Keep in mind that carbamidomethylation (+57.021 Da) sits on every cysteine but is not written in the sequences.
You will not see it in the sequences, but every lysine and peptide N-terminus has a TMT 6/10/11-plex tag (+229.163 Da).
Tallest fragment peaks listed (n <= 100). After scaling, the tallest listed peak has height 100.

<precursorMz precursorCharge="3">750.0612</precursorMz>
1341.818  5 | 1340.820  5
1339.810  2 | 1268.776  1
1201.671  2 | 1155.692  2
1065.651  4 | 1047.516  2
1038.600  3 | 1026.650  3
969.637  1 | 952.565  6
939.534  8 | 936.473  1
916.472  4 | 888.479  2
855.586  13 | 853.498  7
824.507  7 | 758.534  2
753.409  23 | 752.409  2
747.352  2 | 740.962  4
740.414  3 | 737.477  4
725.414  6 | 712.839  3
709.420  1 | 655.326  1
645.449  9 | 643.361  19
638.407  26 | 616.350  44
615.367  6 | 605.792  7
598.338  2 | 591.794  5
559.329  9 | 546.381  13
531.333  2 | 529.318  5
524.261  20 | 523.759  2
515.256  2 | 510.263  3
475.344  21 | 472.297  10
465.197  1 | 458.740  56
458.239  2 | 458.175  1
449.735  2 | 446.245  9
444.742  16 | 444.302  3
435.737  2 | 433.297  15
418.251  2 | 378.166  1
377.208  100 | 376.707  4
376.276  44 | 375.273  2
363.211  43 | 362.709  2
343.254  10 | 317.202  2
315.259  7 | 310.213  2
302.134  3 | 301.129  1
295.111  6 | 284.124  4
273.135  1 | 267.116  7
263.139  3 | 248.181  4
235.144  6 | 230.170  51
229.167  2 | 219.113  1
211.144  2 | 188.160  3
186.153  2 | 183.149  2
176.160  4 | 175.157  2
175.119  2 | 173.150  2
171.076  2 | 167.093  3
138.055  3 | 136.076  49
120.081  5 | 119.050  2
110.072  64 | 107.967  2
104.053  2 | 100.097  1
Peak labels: 104.053 is M immonium | 110.072 is H immonium | 136.076 is Y immonium | 230.170 is cleaved tag | 235.144 is int. YV-CO | 263.139 is int. YV | 267.116 is int. YM-CO | 273.135 is int. HY-CO | 284.124 is int. VDS-H2O | 295.111 is int. YM | 301.129 is int. HY | 302.134 is int. VDS | 317.202 is b1 | 376.276 is y1 | 377.208 is b5^2 | 378.166 is int. YVD | 418.251 is a2 | 446.245 is b2 | 449.735 is b6-H2O^2 | 458.175 is int. YMY | 458.740 is b6^2 | 465.197 is int. YVDS | 475.344 is y2 | 515.256 is b7-H2O^2 | 524.261 is b7^2 | 531.333 is a3 | 559.329 is b3 | 598.338 is b4-H2O | 605.792 is b8^2 | 616.350 is b4 | 638.407 is y3 | 655.326 is b9^2 | 712.839 is b10^2 | 725.414 is a5 | 737.477 is y4 | 747.352 is b11-H2O^2 | 753.409 is b5 | 824.507 is y5 | 888.479 is a6 | 916.472 is b6 | 939.534 is y6 | 1038.600 is y7 | 1047.516 is b7 | 1201.671 is y8
ID: SELGHYMYVDSVYVK
Match confidence: high
Modified residues: only the fixed ones | Chemical formula: C98[13C]8H160N20[15N]2O29S | Theoretical neutral mass: 2247.1651 Da | Precursor error: -1.5 ppm | Cleavages seen: 14 of 14 | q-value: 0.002 | Taxon: Homo sapiens | Precursor neutral mass: 2247.162 Da

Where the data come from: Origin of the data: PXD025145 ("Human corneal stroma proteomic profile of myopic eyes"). The sample was taken from Homo sapiens. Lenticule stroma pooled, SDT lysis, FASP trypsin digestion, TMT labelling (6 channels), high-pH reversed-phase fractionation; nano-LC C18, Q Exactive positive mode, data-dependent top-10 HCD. Recorded for this sample: run type: fraction series; material: corneal stroma tissue (surgical lenticule); clinical group: myopia; tmt channels: low myopia (3 pools) and high myopia (3 pools); fraction: fraction 11. Enzyme used for proteolysis: trypsin. Spectra were acquired by HCD fragmentation; the instrument was Q Exactive.